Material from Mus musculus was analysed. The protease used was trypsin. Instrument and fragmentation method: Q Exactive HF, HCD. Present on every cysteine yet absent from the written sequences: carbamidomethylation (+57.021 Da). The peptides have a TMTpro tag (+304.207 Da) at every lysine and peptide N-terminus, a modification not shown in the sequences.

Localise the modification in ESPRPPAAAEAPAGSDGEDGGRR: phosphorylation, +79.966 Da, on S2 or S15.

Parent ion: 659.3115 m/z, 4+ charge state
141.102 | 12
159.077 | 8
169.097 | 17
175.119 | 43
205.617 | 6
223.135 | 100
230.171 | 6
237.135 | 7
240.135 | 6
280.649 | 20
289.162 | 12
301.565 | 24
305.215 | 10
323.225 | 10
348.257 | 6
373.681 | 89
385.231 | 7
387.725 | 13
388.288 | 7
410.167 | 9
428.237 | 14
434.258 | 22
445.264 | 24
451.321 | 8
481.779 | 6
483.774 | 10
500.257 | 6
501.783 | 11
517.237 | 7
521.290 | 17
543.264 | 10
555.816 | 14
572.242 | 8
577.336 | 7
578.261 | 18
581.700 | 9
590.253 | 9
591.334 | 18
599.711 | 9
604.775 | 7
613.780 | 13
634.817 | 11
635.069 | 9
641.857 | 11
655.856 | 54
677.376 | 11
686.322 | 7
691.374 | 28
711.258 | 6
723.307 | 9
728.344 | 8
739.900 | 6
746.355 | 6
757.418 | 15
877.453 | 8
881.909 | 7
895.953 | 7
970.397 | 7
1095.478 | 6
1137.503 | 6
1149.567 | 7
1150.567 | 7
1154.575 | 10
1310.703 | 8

The site is S15, and the peptide is written ESPRPPAAAEAPAGS(ph)DGEDGGRR. Compatible with b9^2 at 591.334, b10^2 at 655.856 and b11^2 at 691.374: S15. Not compatible: S2.

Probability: 99%
Peak annotations: [(223.135, "y4^2"), (373.681, "y7^2"), (655.856, "b10^2"), (175.119, "y1"), (691.374, "b11^2"), (445.264, "y4"), (434.258, "b1"), (280.649, "y5^2"), (591.334, "b9^2"), (578.261, "y12-98^2"), (521.290, "b2"), (169.097, "internal PA"), (757.418, "b4-17"), (555.816, "b8^2"), (428.237, "y4-17"), (387.725, "b4^2"), (613.780, "y13-98^2"), (141.102, "internal PA-28"), (634.817, "parent-98^4"), (543.264, "y5-17"), (305.215, "tag ion"), (635.069, "parent-98^4 M+1"), (728.344, "y7-18"), (1310.703, "b10"), (881.909, "y19-98^2"), (895.953, "b16-98^2"), (746.355, "y7"), (739.900, "b12^2"), (240.135, "internal PAA")]